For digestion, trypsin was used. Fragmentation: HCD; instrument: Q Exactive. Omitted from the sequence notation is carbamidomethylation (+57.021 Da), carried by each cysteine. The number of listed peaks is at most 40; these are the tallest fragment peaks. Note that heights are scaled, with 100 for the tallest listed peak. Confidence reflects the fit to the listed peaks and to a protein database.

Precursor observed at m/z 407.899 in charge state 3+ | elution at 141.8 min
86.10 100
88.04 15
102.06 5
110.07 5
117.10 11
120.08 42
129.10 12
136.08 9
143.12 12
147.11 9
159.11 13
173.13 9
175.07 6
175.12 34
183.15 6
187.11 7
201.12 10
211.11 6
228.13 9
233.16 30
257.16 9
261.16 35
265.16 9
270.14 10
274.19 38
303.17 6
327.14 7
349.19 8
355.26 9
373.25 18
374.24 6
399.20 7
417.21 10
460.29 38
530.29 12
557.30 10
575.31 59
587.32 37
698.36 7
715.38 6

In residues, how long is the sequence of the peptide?
It contains 11 residues.

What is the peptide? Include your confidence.
IFISSVDSVVR - confident, 99%

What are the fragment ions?
86.10: L/I immonium, 575.31: y5, 120.08: F immonium, 274.19: y2, 460.29: y4, 261.16: b2, 175.12: y1, 233.16: a2, 373.25: y3, 88.04: D immonium, 159.11: internal-SV-CO, 557.30: y5-H2O, 201.12: internal-IS, 257.16: y2-NH3, 173.13: internal-IS-CO, 187.11: internal-SV, 374.24: b3, 175.07: internal-SS

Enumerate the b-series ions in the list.
b2 and b3.

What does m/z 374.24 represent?
The peak at m/z 374.24 belongs to b3, i.e. the first 3 residues (IFI), charge 1+.